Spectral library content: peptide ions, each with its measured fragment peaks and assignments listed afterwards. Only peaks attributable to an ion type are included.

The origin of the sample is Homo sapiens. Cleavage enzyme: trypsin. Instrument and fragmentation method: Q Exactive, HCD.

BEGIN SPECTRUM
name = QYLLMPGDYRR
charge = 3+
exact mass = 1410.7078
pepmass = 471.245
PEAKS
136.076 | 0.23 [immonium Y]
175.120 | 0.33 [y1]
199.181 | 0.19 [internal LL-CO]
227.176 | 0.16 [internal LL]
239.133 | 0.03 [y3-NH3++]
247.646 | 0.60 [y3++]
249.160 | 0.05 [internal YL-CO]
264.135 | 0.15 [a2]
270.109 | 0.10 [internal PGD]
274.119 | 0.23 [b2-H2O]
277.155 | 0.05 [internal YL]
292.131 | 0.03 [b2]
305.159 | 0.03 [y4++]
320.172 | 0.03 [internal YR]
333.670 | 0.04 [y5++]
373.683 | 0.20 [y6-NH3++]
382.197 | 1.00 [y6++]
387.204 | 0.19 [b3-H2O]
388.186 | 0.12 [b3-NH3]
401.149 | 0.03 [internal MPGD]
405.216 | 0.03 [b3]
438.710 | 0.03 [y7-H2O++]
439.208 | 0.05 [y7-NH3++]
447.717 | 0.52 [y7++]
465.241 | 0.24 [parent-H2O+++]
477.259 | 0.07 [y3-NH3]
494.284 | 0.14 [y3]
500.289 | 0.14 [b4-H2O]
504.259 | 0.32 [y8++]
560.802 | 0.30 [y9++]
589.274 | 0.10 [internal PGDYR]
592.288 | 0.03 [y4-NH3]
631.323 | 0.04 [b5-H2O]
642.333 | 0.06 [y10++]
649.307 | 0.11 [y5-NH3]
666.334 | 0.05 [y5]
745.377 | 0.12 [y6-H2O]
746.362 | 0.20 [y6-NH3]
763.386 | 0.20 [y6]
877.406 | 0.04 [y7-NH3]
894.433 | 0.03 [y7]
END SPECTRUM
Est. probability: 99%